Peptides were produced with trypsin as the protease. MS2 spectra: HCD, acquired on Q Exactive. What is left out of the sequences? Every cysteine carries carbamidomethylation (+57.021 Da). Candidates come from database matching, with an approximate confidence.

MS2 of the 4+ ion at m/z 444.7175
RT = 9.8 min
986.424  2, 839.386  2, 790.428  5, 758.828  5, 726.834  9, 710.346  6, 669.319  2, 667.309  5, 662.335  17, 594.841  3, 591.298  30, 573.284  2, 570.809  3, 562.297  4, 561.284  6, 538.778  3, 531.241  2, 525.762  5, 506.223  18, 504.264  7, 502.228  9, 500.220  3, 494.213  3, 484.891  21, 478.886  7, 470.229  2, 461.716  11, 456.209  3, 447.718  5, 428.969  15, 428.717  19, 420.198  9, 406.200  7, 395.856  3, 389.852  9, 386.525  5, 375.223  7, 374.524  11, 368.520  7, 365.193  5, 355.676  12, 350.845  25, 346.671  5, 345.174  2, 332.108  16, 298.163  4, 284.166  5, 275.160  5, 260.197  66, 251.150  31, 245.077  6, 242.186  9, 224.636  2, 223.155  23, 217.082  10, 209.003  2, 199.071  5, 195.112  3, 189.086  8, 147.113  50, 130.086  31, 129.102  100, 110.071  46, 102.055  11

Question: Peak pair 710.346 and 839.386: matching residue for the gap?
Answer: Spacing 129.040 -> glutamate (E), residue mass 129.043.

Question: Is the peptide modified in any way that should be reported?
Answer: Yes. Reportable: oxidation on M8.

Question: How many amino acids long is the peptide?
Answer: 15 residues.

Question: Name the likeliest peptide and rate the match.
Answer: HLKSEDEM[+15.9949]KASEDLK [99%]

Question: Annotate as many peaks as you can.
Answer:
- y1-H2O, 129.102
- y2, 260.197
- y1, 147.113
- Imm-H, 110.071
- b2, 251.150
- y1-NH3, 130.086
- y5, 591.298
- a2, 223.155
- precursor-CH4SO 4+, 428.717
- b13 3+, 506.223
- y6, 662.335
- internal SED, 332.108
- precursor-CH4SO 4+ isotope, 428.969
- b6 2+, 355.676
- Imm-E, 102.055
- internal SE, 217.082
- y2-H2O, 242.186
- b7 2+, 420.198
- internal SE-CO, 189.086
- y3, 375.223
- y4, 504.264
- b6, 710.346
- internal ED, 245.077
- b6-H2O 2+, 346.671
- internal SE-H2O, 199.071
- b13 2+, 758.828
- y7, 790.428
- b5 2+, 298.163
- b10 3+, 395.856
- b4-H2O 2+, 224.636
- b7, 839.386
- internal KSE, 345.174
- b8, 986.424
- y5-H2O, 573.284